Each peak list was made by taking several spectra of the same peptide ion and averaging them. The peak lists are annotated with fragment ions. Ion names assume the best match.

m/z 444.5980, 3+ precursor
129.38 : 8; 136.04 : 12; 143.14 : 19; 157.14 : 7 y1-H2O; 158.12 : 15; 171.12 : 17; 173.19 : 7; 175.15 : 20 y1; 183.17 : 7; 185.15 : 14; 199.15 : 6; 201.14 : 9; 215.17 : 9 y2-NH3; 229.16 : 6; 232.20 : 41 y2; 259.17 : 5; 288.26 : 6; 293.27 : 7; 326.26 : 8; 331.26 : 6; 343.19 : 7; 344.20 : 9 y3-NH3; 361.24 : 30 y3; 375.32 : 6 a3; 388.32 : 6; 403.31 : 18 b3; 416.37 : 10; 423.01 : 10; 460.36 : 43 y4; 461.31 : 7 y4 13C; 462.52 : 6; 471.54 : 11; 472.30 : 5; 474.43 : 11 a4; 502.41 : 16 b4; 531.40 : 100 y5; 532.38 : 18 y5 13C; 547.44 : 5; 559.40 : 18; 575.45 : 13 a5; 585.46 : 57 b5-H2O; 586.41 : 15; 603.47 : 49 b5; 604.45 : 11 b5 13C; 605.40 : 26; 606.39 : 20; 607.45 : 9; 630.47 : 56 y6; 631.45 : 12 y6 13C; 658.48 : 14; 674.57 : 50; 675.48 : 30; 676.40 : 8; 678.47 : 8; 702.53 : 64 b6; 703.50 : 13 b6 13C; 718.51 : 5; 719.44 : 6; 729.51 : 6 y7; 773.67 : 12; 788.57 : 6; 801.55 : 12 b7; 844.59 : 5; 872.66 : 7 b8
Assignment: RFVVTVVAVEGR, probability 99%
Modified residues: none | Matched intensity: 59% | Bond coverage: 9 of 11 | Order not fixed by the main ion series: R1-V3

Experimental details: Sample species: Zea mays. The spectra were recorded with HCD fragmentation. Fragment tolerance: 0.5 m/z.